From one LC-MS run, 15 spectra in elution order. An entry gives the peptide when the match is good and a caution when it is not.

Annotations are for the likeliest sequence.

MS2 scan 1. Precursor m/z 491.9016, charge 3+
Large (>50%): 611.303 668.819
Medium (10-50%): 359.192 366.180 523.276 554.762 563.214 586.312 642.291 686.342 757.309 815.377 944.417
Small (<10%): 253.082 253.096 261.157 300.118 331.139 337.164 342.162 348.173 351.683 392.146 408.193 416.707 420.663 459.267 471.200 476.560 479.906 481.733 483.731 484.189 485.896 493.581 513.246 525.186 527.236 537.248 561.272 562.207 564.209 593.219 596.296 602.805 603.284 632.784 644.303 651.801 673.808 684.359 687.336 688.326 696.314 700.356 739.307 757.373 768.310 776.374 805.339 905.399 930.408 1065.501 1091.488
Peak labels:
253.10 b2
348.17 b3-H2O
359.19 y6²⁺
366.18 b3
392.15 internal FED
408.19 y7-NH3²⁺
416.71 y7²⁺
485.90 prec-H2O³⁺
513.25 b4
554.76 y9²⁺
586.31 y5-NH3
611.30 y10²⁺
642.29 b5
668.82 y11²⁺
700.36 y6-NH3
739.31 b6-H2O
757.31 b6
815.38 y7-NH3
944.42 y8-NH3
1091.49 y9-NH3
Peptide: HDLFEDNSNR[Methyl]GR
How sure: more likely than not
Competing matches: HDLFEDNSNRGR[Methyl], less likely
The peaks do not settle the modification site.
Measured neutral mass: 1472.683 Da

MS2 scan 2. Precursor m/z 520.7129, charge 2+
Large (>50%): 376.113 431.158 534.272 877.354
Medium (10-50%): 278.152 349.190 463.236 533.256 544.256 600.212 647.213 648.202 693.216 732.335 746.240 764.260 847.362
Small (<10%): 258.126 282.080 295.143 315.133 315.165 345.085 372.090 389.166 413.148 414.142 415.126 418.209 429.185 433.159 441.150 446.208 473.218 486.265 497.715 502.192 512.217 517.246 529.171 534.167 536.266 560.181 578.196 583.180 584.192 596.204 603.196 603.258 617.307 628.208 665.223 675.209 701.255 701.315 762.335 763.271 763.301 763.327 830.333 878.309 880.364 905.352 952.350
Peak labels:
278.15 y2
349.19 y3
376.11 b3
414.14 internal D[Dehydrated]MAN
415.13 internal DD[Dehydrated]MA
446.21 y4-NH3
463.24 y4
517.25 y5-NH3
534.27 y5
560.18 b5-H2O
578.20 b5
675.21 b6-NH3
746.24 b7-NH3
762.34 y7
763.27 b7
877.35 y8
Peptide: YDD[Dehydrated]MANAMK
How sure: more likely than not
Competing matches: YD[Dehydrated]DMANAMK, less likely
The peaks do not settle the modification site.
Measured neutral mass: 1039.411 Da

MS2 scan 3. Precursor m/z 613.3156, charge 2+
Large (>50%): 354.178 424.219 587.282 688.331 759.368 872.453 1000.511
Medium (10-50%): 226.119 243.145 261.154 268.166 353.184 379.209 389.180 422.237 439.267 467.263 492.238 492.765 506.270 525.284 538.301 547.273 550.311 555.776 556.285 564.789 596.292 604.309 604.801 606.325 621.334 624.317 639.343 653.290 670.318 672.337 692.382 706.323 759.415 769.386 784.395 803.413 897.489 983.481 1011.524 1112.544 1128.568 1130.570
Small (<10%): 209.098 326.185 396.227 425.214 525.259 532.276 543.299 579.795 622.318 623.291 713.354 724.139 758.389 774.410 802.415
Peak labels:
226.12 b2
243.15 y2-H2O
261.15 y2
326.19 a3
354.18 b3
424.22 y3
439.27 a4
467.26 b4
538.30 b5
564.79 y9²⁺
587.28 y4
604.31 prec-H2O²⁺
604.80 prec-NH3²⁺
621.33 b6-H2O
622.32 b6-NH3
639.34 b6
670.32 y5-H2O
688.33 y5
759.37 y6
784.40 b7-H2O
802.42 b7
872.45 y7
983.48 y8-NH3
1000.51 y8
1128.57 y9
Peptide: PQQLATYYNK
How sure: almost certain
Competing matches: nothing close
Modifications: none; Formula: C56H84N14O17; Mass error: +2.2 ppm; Measured neutral mass: 1224.617 Da

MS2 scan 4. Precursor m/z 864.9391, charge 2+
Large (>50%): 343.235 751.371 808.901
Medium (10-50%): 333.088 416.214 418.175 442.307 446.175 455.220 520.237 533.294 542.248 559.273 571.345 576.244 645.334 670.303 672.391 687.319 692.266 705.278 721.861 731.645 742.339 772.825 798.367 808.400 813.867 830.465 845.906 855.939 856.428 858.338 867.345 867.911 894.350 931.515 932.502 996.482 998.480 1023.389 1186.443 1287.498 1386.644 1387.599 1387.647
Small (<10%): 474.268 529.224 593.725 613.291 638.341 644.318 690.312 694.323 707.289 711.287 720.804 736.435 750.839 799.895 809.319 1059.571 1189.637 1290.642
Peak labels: none
Peptide: no reliable match
Measured neutral mass: 1727.864 Da

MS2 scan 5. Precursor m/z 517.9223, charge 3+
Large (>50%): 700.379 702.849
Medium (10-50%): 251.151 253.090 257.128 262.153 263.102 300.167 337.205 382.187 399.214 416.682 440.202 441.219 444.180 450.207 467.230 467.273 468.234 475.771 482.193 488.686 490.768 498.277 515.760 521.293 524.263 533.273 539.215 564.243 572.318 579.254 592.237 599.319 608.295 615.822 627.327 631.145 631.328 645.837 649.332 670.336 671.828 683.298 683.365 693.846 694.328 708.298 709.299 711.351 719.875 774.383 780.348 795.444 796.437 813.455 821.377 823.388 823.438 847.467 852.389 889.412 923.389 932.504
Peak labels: none
Peptide: no confident match
Measured neutral mass: 1550.745 Da

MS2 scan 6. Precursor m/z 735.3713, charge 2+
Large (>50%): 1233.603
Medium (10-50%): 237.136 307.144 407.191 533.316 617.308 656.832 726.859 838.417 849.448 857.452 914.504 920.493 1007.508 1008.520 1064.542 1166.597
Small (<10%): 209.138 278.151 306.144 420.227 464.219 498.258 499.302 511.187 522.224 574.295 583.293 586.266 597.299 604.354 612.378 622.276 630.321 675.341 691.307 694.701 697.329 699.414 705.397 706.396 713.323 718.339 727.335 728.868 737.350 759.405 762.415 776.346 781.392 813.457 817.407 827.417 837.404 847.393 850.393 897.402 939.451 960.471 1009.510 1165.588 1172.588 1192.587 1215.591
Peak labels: none
Peptide: none found
Measured neutral mass: 1468.728 Da

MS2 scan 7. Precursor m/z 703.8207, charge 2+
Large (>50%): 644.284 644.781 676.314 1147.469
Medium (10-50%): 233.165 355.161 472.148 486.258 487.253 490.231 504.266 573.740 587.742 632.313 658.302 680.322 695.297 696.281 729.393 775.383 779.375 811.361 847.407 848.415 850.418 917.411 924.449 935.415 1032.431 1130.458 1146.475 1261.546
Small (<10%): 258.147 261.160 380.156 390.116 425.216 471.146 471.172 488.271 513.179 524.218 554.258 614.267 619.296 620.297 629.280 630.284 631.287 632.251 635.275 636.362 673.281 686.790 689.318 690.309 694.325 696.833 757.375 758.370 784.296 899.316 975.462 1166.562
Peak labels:
233.17 a2
258.15 y2-H2O
261.16 b2
486.26 y4-H2O
504.27 y4
573.74 y10²⁺
619.30 y5
630.28 y11²⁺
632.25 b5
658.30 y6-H2O
676.31 y6
695.30 prec-NH3²⁺
757.38 y7-H2O
775.38 y7
917.41 y8-H2O
935.42 y8
1032.43 y9
1146.48 y10
Peptide: FLND[Dehydrated]C[Carbamidomethyl]VGDEVEK
How sure: highly likely
Competing matches: nothing close
Modifications: dehydration on D4 and carbamidomethylation on C5; Formula: C60H91N15O22S; Mass error: +6.0 ppm; Measured neutral mass: 1405.627 Da

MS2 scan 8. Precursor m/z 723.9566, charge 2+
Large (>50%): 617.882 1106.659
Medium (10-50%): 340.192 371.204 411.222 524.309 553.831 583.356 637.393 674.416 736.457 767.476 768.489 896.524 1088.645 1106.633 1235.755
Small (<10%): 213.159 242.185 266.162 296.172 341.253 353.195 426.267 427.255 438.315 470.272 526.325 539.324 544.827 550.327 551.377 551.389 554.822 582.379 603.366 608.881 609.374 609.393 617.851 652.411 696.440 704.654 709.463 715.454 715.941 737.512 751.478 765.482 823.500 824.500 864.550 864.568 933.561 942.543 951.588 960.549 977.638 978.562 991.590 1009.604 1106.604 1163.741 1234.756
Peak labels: none
Peptide: unidentified
Measured neutral mass: 1445.899 Da

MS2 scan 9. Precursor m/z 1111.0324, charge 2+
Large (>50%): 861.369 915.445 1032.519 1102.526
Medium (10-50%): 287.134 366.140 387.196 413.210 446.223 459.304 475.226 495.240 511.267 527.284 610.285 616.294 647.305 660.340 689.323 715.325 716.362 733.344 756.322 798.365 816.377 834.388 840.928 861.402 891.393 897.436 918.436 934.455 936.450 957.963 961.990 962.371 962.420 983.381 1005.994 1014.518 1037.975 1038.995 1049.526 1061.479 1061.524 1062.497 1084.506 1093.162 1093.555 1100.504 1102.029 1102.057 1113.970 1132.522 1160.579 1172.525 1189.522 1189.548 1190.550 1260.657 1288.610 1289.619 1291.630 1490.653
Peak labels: none
Peptide: unknown
Measured neutral mass: 2220.050 Da

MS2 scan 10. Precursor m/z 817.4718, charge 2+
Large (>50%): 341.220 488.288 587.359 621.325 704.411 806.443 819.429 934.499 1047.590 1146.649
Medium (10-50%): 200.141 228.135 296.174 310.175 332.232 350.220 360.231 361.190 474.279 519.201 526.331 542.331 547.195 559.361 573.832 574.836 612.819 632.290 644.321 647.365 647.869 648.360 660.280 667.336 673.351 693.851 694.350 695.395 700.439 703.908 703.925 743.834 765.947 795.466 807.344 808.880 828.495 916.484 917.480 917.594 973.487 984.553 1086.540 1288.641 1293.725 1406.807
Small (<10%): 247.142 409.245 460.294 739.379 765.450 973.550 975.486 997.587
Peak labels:
200.14 a2
228.14 b2
247.14 internal FV
310.18 y2
341.22 b3
360.23 internal LFV
409.25 y3
460.29 a4
488.29 b4
559.36 a5
573.83 y9²⁺
587.36 b5
621.33 y5
647.37 y10²⁺
647.87 y10²⁺ 13C
695.40 y11-NH3²⁺
700.44 b6
703.91 y11²⁺
704.41 y11²⁺ 13C
806.44 y6
828.50 b7
916.48 y7-H2O
917.48 y7-NH3
934.50 y7
1047.59 y8
1146.65 y9
1293.73 y10
1406.81 y11
Peptide: NILFVIQK[Carbamidomethyl]PDVYK
How sure: more likely than not
Competing matches: nothing close
Measured neutral mass: 1632.929 Da

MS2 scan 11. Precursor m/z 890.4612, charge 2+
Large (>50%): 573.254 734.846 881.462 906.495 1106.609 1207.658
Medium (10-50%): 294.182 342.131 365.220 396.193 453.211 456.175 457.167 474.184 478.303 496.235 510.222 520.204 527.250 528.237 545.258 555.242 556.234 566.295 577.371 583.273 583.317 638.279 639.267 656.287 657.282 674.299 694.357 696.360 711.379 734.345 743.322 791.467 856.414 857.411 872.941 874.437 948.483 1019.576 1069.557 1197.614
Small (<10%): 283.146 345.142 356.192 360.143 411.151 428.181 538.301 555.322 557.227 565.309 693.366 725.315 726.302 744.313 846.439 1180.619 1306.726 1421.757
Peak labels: none
Peptide: no peptide assigned
Measured neutral mass: 1778.908 Da

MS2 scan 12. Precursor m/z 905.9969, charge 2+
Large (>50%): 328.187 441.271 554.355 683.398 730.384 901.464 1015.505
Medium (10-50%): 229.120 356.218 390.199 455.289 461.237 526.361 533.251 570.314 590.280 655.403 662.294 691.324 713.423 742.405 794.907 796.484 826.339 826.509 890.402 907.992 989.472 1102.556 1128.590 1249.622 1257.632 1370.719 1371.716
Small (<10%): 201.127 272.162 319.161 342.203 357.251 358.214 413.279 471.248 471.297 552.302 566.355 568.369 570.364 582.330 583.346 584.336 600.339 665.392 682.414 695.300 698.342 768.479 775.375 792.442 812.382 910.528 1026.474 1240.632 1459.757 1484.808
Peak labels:
201.13 a2
229.12 b2
319.16 y3
328.19 b3
356.22 internal LLE
390.20 y4
413.28 a4
441.27 b4
455.29 internal VLLE
526.36 a5
554.36 b5
590.28 y6
655.40 a6
665.39 b6-H2O
683.40 b6
691.32 y7
742.41 y14²⁺
796.48 b7
901.46 y9
910.53 b8
1015.51 y10
1128.59 y11
1257.63 y12
1370.72 y13
1371.72 y13 13C
Peptide: DIVLLEINPLTE[Methyl]GADGK
How sure: less likely
Competing matches: DIVLLEINPLTEGAD[Methyl]GK, less likely
The peaks do not settle the modification site.
Measured neutral mass: 1809.979 Da

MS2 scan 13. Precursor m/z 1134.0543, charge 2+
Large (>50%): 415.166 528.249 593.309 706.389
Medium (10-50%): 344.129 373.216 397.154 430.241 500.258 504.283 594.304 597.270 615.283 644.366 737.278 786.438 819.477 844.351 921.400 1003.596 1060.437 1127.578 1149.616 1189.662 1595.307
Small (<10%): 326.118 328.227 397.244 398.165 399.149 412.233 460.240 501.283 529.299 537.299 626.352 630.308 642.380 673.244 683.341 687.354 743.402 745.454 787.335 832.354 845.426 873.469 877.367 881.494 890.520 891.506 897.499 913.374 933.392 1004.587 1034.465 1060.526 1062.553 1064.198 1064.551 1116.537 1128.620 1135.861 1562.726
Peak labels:
326.12 b3-H2O
344.13 b3
373.22 y3
397.15 b4-H2O
412.23 y4-H2O
415.17 b4
430.24 y4
500.26 a5
528.25 b5
593.31 y5
597.27 b6-H2O
615.28 b6
706.39 y6
787.34 b8
819.48 y7
844.35 b9
890.52 y8
913.37 b10-H2O
1003.60 y9
1060.44 b11-H2O
1062.55 y21²⁺
1189.66 y11
Peptide: C[Pyro-carbamidomethyl]VTAISDGGSFGELALIYGTPR
How sure: highly likely
Competing matches: nothing close
Modifications: cyclised carbamidomethylation on C1; Mass error: +0.0 ppm; Measured neutral mass: 2266.094 Da

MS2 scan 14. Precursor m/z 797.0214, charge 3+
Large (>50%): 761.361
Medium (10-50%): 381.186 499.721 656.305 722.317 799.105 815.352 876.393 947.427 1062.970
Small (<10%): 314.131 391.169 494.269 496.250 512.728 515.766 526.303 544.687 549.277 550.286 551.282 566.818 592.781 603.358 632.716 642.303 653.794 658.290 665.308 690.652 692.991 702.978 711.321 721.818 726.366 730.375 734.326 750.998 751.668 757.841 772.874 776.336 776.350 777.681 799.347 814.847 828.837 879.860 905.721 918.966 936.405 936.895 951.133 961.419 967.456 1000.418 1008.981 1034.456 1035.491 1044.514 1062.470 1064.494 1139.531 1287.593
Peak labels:
314.13 internal PDT
381.19 y6²⁺
549.28 y4
761.36 y6
876.39 y7
879.86 y15²⁺
936.41 y16²⁺
947.43 y8
1034.46 y18²⁺
1062.97 y19²⁺
Peptide: TYGPVLAELIAEM[Oxidation]ADPDTIC[Carbamidomethyl]R with a calcium ion in place of two protons (+37.947 Da) (unlocalised)
How sure: less likely
Competing matches: TYGP[Oxidation]VLAELIAEMADPDTIC[Carbamidomethyl]R plus a calcium ion in place of two protons (+37.947 Da), site not determined, less likely
The peaks do not settle the modification site.
Measured neutral mass: 2388.042 Da

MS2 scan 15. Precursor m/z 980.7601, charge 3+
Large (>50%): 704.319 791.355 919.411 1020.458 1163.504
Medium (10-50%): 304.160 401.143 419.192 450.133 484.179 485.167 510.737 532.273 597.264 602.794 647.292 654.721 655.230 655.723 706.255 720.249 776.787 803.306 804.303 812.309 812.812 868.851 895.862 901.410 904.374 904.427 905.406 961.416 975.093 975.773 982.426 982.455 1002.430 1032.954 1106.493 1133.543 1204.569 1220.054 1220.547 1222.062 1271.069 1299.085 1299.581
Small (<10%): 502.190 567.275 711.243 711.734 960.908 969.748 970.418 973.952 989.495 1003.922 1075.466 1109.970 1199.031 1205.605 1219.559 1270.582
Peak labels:
304.16 y2
401.14 b4
419.19 y3
484.18 b5-H2O
485.17 b5-NH3
502.19 b5
510.74 y9²⁺
532.27 y4
567.28 y10²⁺
597.26 b6-H2O
602.79 y11²⁺
647.29 y5
704.32 y6
791.36 y7
901.41 y8-H2O
919.41 y8
975.09 prec-NH3³⁺
1020.46 y9
1133.54 y10
1163.50 y20²⁺
1204.57 y11
1220.05 y21²⁺
1220.55 y21²⁺ 13C
1270.58 y22²⁺
1299.09 y23²⁺
1299.58 y23²⁺ 13C
Peptide: DNNGTIDFTEFM[Oxidation]LAIALTQSGDLDER, carrying a calcium ion in place of two protons (+37.947 Da) at an undetermined site
How sure: highly likely
Competing matches: nothing close
Measured neutral mass: 2939.258 Da

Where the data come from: The sample originates from Adineta vaga. Experimental condition: material: whole animal soluble protein extract. The peptides result from digestion with trypsin. Mass spectrometer: timsTOF Pro.